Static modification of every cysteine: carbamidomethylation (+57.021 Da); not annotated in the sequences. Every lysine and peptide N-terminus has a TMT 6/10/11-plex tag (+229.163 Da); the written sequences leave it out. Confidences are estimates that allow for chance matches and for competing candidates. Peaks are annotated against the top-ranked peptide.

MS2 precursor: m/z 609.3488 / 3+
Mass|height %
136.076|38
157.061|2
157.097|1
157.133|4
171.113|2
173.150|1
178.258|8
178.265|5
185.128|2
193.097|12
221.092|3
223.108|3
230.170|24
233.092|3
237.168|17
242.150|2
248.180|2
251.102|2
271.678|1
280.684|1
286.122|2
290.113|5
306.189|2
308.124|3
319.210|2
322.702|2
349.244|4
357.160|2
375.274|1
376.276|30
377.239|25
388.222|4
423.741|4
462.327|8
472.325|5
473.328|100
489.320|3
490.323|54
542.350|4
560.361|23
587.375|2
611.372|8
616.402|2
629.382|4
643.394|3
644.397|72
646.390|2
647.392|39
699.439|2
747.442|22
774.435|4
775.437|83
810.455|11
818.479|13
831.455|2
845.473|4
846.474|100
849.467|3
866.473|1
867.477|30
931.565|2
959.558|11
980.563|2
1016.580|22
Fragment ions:
376.276,y1 +K
473.328,y2 +P
237.168,y2 2+
560.361,y3 +S
280.684,y3 2+
647.392,y4 +S
810.455,y5 +Y
867.477,y6 +G
980.563,y7 +I
377.239,b1 +F
490.323,b2 +L
587.375,b3 +P
644.397,b4 +G
775.437,b5 +M
846.474,b6 +A
959.558,b7 +I
1016.580,b8 +G
542.350,y3-H2O
271.678,y3-H2O 2+
629.382,y4-H2O
849.467,y6-H2O
349.244,a1
462.327,a2
616.402,a4
747.442,a5
818.479,a6
931.565,a7
157.133,int(AI-CO)
171.113,int(IG)
185.128,int(AI)
193.097,int(GY-CO)
221.092,int(GY)
223.108,int(YS-CO)
233.092,int(YS-H2O)
242.150,int(AIG)
251.102,int(YS)
286.122,int(PGM)
290.113,int(GYS-H2O)
308.124,int(GYS)
357.160,int(PGMA)
136.076,immonium Y
230.170,tag ion
Proposed peptides: {"FLPGMAIGYSSPK": "confident"}
Mods: only the fixed ones
Intensity explained: 92%
Bonds covered: 12 of 12
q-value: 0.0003
Order not shown by the fragments: none

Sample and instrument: Sample organism: Cricetulus griseus. Experimental condition: tmt channels: CHO-K1-IgG cells, CHL-YN-IgG cells, lung tissue (triplicates); fraction: 23. Cleavage enzyme: trypsin. How were the spectra acquired? On Orbitrap Fusion Lumos, using HCD.